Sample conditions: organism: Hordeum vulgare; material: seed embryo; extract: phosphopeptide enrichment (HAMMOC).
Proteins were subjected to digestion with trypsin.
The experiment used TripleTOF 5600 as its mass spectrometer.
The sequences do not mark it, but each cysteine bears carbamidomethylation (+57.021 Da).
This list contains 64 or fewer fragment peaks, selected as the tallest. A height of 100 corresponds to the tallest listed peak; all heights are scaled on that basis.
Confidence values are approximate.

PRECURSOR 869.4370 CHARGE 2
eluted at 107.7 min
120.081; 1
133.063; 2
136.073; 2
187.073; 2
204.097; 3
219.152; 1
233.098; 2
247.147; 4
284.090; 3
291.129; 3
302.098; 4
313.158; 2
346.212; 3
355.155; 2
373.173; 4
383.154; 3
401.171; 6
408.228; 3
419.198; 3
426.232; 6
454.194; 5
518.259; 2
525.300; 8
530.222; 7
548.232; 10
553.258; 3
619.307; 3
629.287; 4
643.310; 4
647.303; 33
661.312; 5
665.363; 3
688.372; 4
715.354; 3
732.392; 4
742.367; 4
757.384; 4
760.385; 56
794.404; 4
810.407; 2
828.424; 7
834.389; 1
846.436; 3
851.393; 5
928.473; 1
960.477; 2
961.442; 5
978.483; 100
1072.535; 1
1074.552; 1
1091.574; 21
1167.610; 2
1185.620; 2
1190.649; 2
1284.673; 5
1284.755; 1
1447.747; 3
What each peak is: 133.063 y1, 204.097 y2, 291.129 y3, 454.194 y4, 553.258 y5, 810.407 y8, 978.483 y10, 1091.574 y11, 1190.649 y12, 187.073 b2, 302.098 b3, 401.171 b4, 548.232 b5, 647.303 b6, 760.385 b7, 928.473 b9, 1072.535 b11, 1185.620 b12, 1284.673 b13, 1447.747 b14, 960.477 y10-H2O, 1074.552 y11-NH3, 284.090 b3-H2O, 383.154 b4-H2O, 530.222 b5-H2O, 629.287 b6-H2O, 742.367 b7-H2O, 1167.610 b12-H2O, 373.173 a4, 619.307 a6, 732.392 a7, 346.212 int. VFV, 426.232 int. PAGSI, 525.300 int. PAGSIV, 120.081 imm(F)
Putative peptide: EGDVFVIPAGSIVYSAN - secure
Modifications: none | Formula: C79H120N18O26 | Precursor error: -1.5 ppm | Backbone bonds with an ion: 13 of 16 | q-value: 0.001 | Precursor neutral mass: 1736.859 Da | Peptide ends: one end was not made by the enzyme | Stretches of unproven order: E1-G2, P8-A9, G10-S11